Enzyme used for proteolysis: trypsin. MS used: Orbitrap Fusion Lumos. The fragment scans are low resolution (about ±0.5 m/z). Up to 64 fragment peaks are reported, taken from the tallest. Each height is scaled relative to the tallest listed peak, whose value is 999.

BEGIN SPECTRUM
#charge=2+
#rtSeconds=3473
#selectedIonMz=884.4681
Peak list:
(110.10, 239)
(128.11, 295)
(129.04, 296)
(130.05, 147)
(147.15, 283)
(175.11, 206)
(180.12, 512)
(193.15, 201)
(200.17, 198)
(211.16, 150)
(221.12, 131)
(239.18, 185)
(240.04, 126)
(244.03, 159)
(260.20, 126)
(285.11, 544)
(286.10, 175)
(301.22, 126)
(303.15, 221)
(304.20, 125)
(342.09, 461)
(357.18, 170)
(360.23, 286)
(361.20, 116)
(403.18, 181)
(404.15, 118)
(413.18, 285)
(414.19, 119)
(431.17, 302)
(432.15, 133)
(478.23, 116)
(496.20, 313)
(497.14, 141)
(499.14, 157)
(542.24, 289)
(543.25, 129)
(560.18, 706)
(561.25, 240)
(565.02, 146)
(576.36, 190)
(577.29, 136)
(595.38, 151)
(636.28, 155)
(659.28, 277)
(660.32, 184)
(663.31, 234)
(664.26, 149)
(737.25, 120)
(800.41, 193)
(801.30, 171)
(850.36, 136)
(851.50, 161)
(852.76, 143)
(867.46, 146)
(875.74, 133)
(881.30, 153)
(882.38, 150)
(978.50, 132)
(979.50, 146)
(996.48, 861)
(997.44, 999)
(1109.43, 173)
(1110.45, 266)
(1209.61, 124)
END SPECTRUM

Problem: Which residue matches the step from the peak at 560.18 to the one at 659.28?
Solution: Gap: 99.10 | Match: valine (V) | Residue mass: 99.07

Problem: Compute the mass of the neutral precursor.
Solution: 1766.922 Da, calculated as (m/z − 1.00728) × 2.

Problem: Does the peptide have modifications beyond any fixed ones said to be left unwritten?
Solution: Yes, this peptide has acetylation on the N-terminus and oxidation on M2.

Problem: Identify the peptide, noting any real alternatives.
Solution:
* [+42.0106]-LM[+15.9949]GAEVIPVHSGSATLK	high, 85%

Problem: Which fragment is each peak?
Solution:
- y10, 996.48
- b5, 560.18
- b2-18, 285.11
- b3-18, 342.09
- b4, 431.17
- y1-18, 129.04
- a1, 128.11
- b5-18, 542.24
- b3, 360.23
- b4-18, 413.18
- y1, 147.15
- b6, 659.28
- b5 13C, 561.25
- immonium H, 110.10
- y7, 663.31
- b2, 303.15
- y8, 800.41
- y6, 576.36
- a4, 403.18
- b8-18, 851.50
- y10-17, 979.50
- prec-18^2+, 875.74
- y10-18, 978.50
- b5-18 13C, 543.25
- y2, 260.20
- y3, 361.20

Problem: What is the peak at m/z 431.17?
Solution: Assignment for m/z 431.17: b4, i.e. the first 4 residues (LMGA), charge 1+.